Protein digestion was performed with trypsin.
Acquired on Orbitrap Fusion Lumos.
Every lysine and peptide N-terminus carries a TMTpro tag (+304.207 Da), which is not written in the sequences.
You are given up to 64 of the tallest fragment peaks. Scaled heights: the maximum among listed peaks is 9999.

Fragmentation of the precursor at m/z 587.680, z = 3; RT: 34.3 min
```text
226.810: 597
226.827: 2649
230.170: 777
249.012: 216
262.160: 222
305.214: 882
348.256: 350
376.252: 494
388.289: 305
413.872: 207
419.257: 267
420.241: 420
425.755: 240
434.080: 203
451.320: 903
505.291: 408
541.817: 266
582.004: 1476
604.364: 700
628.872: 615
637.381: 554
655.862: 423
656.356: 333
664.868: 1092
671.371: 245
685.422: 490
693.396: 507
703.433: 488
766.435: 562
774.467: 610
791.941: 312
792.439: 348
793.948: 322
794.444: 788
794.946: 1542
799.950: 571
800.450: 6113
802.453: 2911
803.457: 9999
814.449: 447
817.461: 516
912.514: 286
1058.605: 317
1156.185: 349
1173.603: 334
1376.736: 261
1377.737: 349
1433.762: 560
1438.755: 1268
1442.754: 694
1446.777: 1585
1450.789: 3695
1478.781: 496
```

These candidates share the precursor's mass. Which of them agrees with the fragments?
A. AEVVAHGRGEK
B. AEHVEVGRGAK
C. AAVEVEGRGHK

A - AEVVAHGRGEK. Matching the b and y ions to the spectrum gives 12 for A, 6 for B and 5 for C.

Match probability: 0.99
Annotation:
305.214 → tag ion
348.256 → a1
376.252 → b1
425.755 → y5(2+)
451.320 → y1
505.291 → b2
582.004 → prec-NH3(3+)
604.364 → b3
628.872 → y9(2+)
637.381 → y3
655.862 → b10(2+)
685.422 → b4-H2O
693.396 → y10(2+)
703.433 → b4
774.467 → b5
1058.605 → y7